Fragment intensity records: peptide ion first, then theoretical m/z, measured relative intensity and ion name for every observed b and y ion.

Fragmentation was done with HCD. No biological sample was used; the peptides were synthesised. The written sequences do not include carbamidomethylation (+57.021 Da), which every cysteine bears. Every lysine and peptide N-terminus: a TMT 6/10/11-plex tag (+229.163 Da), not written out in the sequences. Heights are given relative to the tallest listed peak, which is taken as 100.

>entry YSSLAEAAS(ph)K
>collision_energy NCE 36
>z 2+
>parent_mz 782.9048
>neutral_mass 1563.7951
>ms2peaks
376.276|100 <y1>,567.298|86 <b3>,393.234|52 <b1>,680.382|49 <b4>
880.461|48 <b6>,751.419|38 <b5>,480.266|34 <b2>,951.498|30 <b7>
1022.536|9 <b8>

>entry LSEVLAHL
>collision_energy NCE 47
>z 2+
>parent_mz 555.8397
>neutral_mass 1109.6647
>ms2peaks
559.329|100 <b3>,658.397|67 <b4>,269.161|25 <y2>,771.481|22 <b5>
343.254|20 <b1>,430.286|16 <b2>,842.518|4 <b6>,340.198|2 <y3>

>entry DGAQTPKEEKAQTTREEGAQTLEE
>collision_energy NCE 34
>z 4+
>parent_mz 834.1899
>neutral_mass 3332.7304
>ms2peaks
345.197|100 <b1>,948.508|75 <b20+++>,601.314|72 <b4>,148.060|65 <y1>
702.362|54 <b5>,473.256|49 <b3>,905.822|44 <b19+++>,882.143|37 <b18+++>
982.191|33 <b21+++>,402.219|26 <b2>,643.361|26 <b8++>,707.883|21 <b9++>
277.103|19 <y2>,578.840|16 <b7++>,863.136|16 <b17+++>,657.709|14 <b12+++>
591.343|11 <b10+++>,777.107|9 <b15+++>,390.187|7 <y3>,691.391|7 <b13+++>
725.074|7 <b14+++>,615.022|5 <b11+++>

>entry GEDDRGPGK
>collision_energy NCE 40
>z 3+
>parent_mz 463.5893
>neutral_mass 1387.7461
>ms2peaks
429.753|100 <y6++>,531.261|72 <b3>,372.240|53 <y5++>,376.276|42 <y1>
433.297|36 <y2>,587.371|36 <y4>,646.288|27 <b4>,265.679|26 <y3++>
530.350|22 <y3>,401.698|20 <b5++>,416.234|14 <b2>,487.267|7 <y7++>

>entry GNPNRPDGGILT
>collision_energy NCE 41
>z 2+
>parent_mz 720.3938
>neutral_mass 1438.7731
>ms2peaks
490.759|100 <b7++>,401.235|86 <b2>,547.781|36 <b9++>,287.192|28 <b1>
612.330|28 <b4>,604.323|25 <b10++>,1039.553|15 <y10>,660.865|10 <b11++>
980.511|9 <b7>,1094.554|9 <b9>,233.150|8 <y2>,498.287|7 <b3>
519.270|6 <b8++>,672.356|6 <y7>,120.066|5 <y1>,1207.638|5 <b10>
768.431|4 <b5>,828.457|3 <y8>,1153.596|3 <y11>,1037.533|2 <b8>
433.246|1 <b6++>,942.500|1 <y9>

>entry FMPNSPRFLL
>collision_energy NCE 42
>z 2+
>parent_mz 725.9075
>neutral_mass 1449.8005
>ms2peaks
377.239|100 <b1>,508.279|84 <b2>,943.536|54 <y8>,806.407|35 <b5>
719.375|32 <b4>,645.408|25 <y5>,1074.576|25 <y9>,530.284|23 <b7++>
732.440|8 <y6>,603.818|6 <b8++>,245.186|5 <y2>,846.483|4 <y7>
903.460|4 <b6>,132.102|3 <y1>,660.360|3 <b9++>

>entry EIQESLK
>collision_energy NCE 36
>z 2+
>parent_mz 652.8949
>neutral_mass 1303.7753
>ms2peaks
359.213|100 <b1>,376.276|59 <y1>,576.392|57 <y3>,946.577|54 <y6>
833.493|47 <y5>,472.297|46 <b2>,600.355|45 <b3>,729.398|44 <b4>
705.434|38 <y4>,816.430|38 <b5>,929.514|22 <b6>,489.360|20 <y2>

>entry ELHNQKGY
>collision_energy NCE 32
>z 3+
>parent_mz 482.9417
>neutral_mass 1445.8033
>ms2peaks
472.297|100 <b2>,362.203|67 <b4++>,596.361|63 <y3>,609.356|60 <b3>
838.462|55 <y5>,305.182|47 <b3++>,724.419|43 <y4>,426.232|37 <b5++>
182.081|35 <y1>,359.213|33 <b1>,723.399|18 <b4>,488.264|13 <y6++>

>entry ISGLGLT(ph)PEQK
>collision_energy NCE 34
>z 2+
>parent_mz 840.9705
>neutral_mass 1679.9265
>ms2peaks
730.430|100 <y4>,343.254|33 <b1>,376.276|30 <y1>,504.334|22 <y2>
600.392|20 <b4>,657.413|20 <b5>,487.308|16 <b3>,770.497|16 <b6>
430.286|12 <b2>,1338.687|3 <y10>,633.377|2 <y3>,1081.549|2 <y7>
1177.607|2 <b9>,1305.665|2 <b10>,951.511|1 <b7>